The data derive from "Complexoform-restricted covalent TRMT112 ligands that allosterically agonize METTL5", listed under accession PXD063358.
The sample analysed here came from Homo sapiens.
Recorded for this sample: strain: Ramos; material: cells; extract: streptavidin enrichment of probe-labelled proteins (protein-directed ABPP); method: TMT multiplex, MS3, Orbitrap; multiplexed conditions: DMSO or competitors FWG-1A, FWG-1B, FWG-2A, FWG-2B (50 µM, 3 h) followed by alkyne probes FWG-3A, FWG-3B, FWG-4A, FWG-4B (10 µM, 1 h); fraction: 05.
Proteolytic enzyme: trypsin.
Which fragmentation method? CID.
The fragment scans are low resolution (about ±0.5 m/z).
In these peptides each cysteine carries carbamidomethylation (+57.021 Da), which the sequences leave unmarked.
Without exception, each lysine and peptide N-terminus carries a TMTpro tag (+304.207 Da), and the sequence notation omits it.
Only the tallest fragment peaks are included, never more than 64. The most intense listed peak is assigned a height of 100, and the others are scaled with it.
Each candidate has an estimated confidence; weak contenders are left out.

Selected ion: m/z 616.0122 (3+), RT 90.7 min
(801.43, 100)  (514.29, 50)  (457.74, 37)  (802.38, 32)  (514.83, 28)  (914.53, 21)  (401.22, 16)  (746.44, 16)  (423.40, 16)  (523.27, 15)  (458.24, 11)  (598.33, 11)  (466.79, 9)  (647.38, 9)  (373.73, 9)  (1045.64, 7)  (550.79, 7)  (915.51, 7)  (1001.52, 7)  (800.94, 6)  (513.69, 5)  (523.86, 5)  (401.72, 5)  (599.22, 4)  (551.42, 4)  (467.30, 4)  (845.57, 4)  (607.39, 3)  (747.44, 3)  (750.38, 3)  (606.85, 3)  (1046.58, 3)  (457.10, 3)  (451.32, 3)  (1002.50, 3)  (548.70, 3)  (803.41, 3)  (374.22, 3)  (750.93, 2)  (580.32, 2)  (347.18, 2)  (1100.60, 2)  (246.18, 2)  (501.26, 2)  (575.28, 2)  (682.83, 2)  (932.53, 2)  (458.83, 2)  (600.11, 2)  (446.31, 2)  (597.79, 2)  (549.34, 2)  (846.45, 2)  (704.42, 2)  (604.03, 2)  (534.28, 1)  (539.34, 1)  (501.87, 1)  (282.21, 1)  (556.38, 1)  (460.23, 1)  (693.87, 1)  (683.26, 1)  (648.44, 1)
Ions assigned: 246.18 [y2] | 347.18 [y3] | 373.73 [b4++] | 401.22 [y7++] | 423.40 [b5++] | 457.74 [y8++] | 466.79 [b6++] | 501.26 [y9++] | 514.29 [b7-H2O++] | 523.27 [b7++] | 550.79 [y10++] | 575.28 [y5] | 647.38 [b3] | 648.44 [b3 isotope] | 746.44 [b4] | 747.44 [b4 isotope] | 750.38 [b11++] | 800.94 [b12++] | 801.43 [y7] | 802.38 [y7 isotope] | 845.57 [b5] | 846.45 [b5 isotope] | 914.53 [y8] | 1001.52 [y9] | 1002.50 [y9 isotope] | 1045.64 [b7] | 1046.58 [b7 isotope] | 1100.60 [y10]
Proposed sequence: NDLVVSLPEEVTAR
Confidence: confident
Modified residues: only the fixed ones
Chemical formula: C74[13C]7H137N19[15N]2O27
Monoisotopic mass: 1845.0168 Da
Mass error: -1.1 ppm
Explained intensity: 74%
Bond coverage: 8 of 13
Source protein: Transcription regulator protein BACH2 (BACH2, Q9BYV9)
Residues: 72-85
Taxon: Homo sapiens
Measured neutral mass: 1845.015 Da